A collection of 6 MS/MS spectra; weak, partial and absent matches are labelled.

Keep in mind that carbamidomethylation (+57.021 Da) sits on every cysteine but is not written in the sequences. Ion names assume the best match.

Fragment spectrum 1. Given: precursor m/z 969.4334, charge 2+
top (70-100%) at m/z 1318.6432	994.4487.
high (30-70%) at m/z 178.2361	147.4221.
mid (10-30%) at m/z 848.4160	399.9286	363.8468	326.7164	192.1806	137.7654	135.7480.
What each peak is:
y11 994.4487
y14 1318.6432
Top candidate: QMSEGSPQVSSSGGGSNVSR - low, 60%

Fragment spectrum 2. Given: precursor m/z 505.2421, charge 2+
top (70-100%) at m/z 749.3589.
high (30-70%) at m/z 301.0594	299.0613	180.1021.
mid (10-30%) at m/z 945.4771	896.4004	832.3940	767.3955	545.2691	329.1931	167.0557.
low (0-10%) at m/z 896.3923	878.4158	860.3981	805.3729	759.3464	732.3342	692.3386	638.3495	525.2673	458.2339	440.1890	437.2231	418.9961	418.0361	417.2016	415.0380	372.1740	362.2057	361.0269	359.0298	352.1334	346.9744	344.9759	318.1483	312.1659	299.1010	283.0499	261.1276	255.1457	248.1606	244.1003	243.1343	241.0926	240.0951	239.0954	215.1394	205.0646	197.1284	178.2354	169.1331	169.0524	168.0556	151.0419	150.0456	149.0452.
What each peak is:
b2-CH4SO 197.1284
y2-NH3 255.1457
b2 261.1276
y3-NH3 312.1659
b3 318.1483
y3 329.1931
int(M(ox)GF) 352.1334
y8-NH3++ 440.1890
y4 458.2339
y5 545.2691
y6 692.3386
y7-NH3 732.3342
y7 749.3589
y8-CH4SO 832.3940
y8 896.3923
Top candidate: IM(ox)GFSEGPR - very high, 99%
Formula: C43H68N12O14S

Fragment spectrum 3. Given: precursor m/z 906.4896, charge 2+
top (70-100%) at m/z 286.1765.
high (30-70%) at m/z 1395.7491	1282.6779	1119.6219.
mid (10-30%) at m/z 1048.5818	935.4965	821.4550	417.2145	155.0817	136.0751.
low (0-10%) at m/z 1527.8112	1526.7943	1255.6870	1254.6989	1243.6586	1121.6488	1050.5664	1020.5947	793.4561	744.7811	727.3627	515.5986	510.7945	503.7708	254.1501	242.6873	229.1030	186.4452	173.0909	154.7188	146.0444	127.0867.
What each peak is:
int(PG-CO) 127.0867
immonium Y 136.0751
int(PG) 155.0817
int(MP) 229.1030
y3 286.1765
y4 417.2145
a7 793.4561
b7 821.4550
b8 935.4965
b9 1048.5818
b10 1119.6219
b11 1282.6779
b12 1395.7491
b13 1526.7943
Top candidate: LLQDTLHNIAYIMPGL - high, 90%
Formula: C83H134N20O23S

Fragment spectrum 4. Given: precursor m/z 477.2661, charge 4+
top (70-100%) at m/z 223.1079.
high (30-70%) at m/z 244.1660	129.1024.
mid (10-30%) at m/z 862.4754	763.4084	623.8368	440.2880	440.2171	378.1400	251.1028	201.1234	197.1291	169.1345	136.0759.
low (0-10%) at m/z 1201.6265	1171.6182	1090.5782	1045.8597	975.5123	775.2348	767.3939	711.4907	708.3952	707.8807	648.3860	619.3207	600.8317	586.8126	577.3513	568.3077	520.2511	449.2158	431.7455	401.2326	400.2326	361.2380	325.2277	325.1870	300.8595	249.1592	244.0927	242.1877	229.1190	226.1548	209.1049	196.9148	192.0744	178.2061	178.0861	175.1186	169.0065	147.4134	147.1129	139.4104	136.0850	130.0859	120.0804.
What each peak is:
y1-H2O 129.1024
y1-NH3 130.0859
immonium Y 136.0759
y1 147.1129
int(PV-CO) 169.1345
int(PV) 197.1291
int(DL-CO) 201.1234
int(AH) 209.1049
a2 223.1079
y2-H2O 226.1548
int(DL) 229.1190
int(IK) 242.1877
int(QD) 244.0927
y2 244.1660
b2 251.1028
int(PVQ) 325.1870
y8++ 431.7455
int(PVQD) 440.2171
y4 440.2880
y5 577.3513
y11-H2O++ 600.8317
y6 648.3860
y13++ 707.8807
y7 763.4084
y8 862.4754
y10 1090.5782
y11-NH3 1201.6265
Top candidate: SYIKPVQDLVDAHPVPK - very high, 99%
Formula: C88H140N22O25

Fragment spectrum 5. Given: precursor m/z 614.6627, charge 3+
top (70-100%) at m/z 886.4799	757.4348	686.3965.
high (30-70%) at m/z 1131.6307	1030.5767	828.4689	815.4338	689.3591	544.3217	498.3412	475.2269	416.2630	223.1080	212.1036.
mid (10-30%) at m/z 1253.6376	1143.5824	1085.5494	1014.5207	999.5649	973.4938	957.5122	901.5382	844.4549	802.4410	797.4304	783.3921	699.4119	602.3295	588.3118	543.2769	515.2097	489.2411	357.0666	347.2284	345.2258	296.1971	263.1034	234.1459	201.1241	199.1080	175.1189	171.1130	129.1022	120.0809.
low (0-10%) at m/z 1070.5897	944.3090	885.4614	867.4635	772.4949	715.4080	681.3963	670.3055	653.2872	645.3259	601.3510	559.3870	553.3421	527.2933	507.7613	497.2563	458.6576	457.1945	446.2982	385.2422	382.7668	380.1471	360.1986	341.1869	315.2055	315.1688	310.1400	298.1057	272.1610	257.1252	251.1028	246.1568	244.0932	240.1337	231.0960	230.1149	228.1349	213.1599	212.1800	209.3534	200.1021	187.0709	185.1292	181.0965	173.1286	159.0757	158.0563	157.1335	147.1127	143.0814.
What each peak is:
a2 173.1286
y1 175.1189
b2 201.1241
y2 246.1568
int(SLA) 272.1610
b3-H2O 296.1971
int(SVQ) 315.1688
y3 345.2258
b4 385.2422
y4 416.2630
y5-NH3 527.2933
y5 544.3217
b6-H2O 553.3421
b7-H2O 681.3963
y7 686.3965
b7 699.4119
y8 757.4348
y9 828.4689
b9-H2O 867.4635
b9 885.4614
y10 957.5122
b10 1014.5207
b11 1085.5494
y12 1143.5824
y13-H2O 1253.6376
Top candidate: LSLASVQGEEAAAAQAVAR - very high, 99%
Formula: C77H132N24O28

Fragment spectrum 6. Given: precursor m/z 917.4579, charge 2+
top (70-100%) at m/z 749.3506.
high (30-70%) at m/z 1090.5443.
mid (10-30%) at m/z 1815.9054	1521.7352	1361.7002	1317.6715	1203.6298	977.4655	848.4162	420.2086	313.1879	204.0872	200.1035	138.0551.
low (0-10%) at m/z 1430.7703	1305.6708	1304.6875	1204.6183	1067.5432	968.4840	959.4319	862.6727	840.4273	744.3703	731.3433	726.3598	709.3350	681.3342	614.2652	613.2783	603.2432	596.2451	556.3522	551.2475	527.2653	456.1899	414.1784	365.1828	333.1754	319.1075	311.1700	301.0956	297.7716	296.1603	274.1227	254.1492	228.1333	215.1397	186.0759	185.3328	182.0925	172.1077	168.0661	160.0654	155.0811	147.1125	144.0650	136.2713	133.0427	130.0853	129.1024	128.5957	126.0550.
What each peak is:
y1-H2O 129.1024
y1-NH3 130.0853
immonium C(cam) 133.0427
y1 147.1125
a2 172.1077
b2-H2O 182.0925
b2 200.1035
int(TI) 215.1397
int(LC) 274.1227
b3-NH3 296.1603
int(CGT-H2O) 301.0956
b3 313.1879
int(CGT) 319.1075
y3 333.1754
y4 420.2086
b4-NH3 456.1899
y5 551.2475
int(PTMSGE) 603.2432
b6-H2O 613.2783
b6-NH3 614.2652
b7-H2O 726.3598
y7-H2O 731.3433
b7 744.3703
y7 749.3506
b8-NH3 840.4273
y8 848.4162
b9-H2O 968.4840
y9 977.4655
b10-H2O 1067.5432
y10 1090.5443
y11 1203.6298
y12 1304.6875
y13 1361.7002
y14 1521.7352
Top candidate: QALCGTIIEVPTMSGEK - very high, 99%
Formula: C77H132N20O27S2

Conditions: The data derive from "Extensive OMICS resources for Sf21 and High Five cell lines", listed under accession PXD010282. The study's record names Spodoptera frugiperda and Trichoplusia ni. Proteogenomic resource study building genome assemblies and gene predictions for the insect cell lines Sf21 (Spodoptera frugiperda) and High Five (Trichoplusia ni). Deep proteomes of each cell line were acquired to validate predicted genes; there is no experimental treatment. Protein cleavage by trypsin. Note that fragments of known charge are reported as if singly charged.